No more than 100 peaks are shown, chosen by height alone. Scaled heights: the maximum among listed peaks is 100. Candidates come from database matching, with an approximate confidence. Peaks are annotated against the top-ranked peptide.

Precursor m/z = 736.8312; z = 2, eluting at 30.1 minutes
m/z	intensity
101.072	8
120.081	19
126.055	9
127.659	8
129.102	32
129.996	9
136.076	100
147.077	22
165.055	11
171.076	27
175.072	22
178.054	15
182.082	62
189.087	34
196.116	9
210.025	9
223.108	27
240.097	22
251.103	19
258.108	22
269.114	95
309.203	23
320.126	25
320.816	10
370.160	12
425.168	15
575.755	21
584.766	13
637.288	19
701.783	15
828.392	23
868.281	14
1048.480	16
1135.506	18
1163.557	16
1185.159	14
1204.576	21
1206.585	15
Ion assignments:
  182.082 y1 +Y
  269.114 y2 +S
  370.160 y3 +T
  175.072 b2 +SS
  425.168 b4 +YS
  828.392 b7 +KQF
  251.103 y2-H2O
  320.126 b3-H2O
  637.288 b12-H2O²⁺
  147.077 a2
  171.076 internal TS-H2O
  189.087 internal TS
  101.072 imm Q
  120.081 imm F
  136.076 imm Y
First choice: SSYSKQFTSSTSY
Assignment confidence: confident
Other contenders: none close
Theoretical neutral mass: 1471.6467 Da
Intensity explained: 58%
Cleavages seen: 6 of 12
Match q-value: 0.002
Protein match: Fibrinogen alpha chain (FGA, P02671)
Organism: Homo sapiens
Measured neutral mass: 1471.648 Da

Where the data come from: Organism of origin: Homo sapiens. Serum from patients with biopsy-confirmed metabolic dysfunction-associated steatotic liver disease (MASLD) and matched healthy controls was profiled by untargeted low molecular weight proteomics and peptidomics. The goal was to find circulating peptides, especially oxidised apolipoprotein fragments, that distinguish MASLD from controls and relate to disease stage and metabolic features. Sample details: material: serum. Enzyme field: none; sample not digested. Mass spectrometer used: Q Exactive.